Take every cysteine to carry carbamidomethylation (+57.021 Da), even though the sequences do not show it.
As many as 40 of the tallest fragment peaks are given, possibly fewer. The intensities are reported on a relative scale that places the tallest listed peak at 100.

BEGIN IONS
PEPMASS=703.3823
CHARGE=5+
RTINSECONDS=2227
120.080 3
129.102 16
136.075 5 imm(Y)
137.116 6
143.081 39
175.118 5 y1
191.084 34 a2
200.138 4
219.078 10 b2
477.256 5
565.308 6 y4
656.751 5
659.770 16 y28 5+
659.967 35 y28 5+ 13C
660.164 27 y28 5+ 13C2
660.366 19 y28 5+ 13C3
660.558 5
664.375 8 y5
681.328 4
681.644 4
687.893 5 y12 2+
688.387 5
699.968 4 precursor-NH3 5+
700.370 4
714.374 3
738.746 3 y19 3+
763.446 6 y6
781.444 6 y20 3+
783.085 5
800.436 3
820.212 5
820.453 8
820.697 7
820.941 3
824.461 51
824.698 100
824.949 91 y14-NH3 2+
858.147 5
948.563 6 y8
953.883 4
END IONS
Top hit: SMPIRKDDEVQVVRGHYKGQQIGKVVQVYR
Estimated confidence: 90%
Modified residues: none
Monoisotopic mass: 3511.8834 Da
Neutral mass: 3511.875 Da
Residues the ladder does not order: S1-M2, P3-V10, V12-K18, G19-I22, G23-K24, Q27-Y29

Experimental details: The sample under study is from Homo sapiens. Sample conditions: material: cell lysate; method: SILAC, Q Exactive; silac pair: MCF-10A vs MCF-7. Digestion was done with trypsin. Fragmentation = HCD.